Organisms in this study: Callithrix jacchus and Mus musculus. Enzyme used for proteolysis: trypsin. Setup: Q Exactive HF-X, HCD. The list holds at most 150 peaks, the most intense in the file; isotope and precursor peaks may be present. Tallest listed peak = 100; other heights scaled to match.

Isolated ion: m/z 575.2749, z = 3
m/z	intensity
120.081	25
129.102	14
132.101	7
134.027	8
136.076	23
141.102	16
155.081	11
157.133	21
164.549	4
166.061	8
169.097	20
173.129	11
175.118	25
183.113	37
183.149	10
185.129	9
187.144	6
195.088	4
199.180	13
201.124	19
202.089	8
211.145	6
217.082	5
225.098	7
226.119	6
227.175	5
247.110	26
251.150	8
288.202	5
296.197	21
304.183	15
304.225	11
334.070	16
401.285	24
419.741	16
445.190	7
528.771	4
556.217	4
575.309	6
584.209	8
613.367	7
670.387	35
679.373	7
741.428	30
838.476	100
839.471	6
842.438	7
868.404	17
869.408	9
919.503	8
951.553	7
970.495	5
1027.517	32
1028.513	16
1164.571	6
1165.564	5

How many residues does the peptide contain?
Its length is 14 residues.

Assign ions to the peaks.
- 136.08: Imm-Y
- 175.12: y(1)
- 247.11: a(2)
- 288.20: y(2)
- 334.07: C[Carboxymethyl]GD internal
- 401.29: y(3)
- 679.37: y(5)
- 842.44: y(6)
- 970.50: y(7)
- 1027.52: y(8)
- 1028.51: y(8) M+1
- 1164.57: y(9)

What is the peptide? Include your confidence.
IC[Carboxymethyl]GDIHGQYYDLLR, 99%

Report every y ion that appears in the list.
y1, y2, y3, y5, y6, y7, y8 and y9.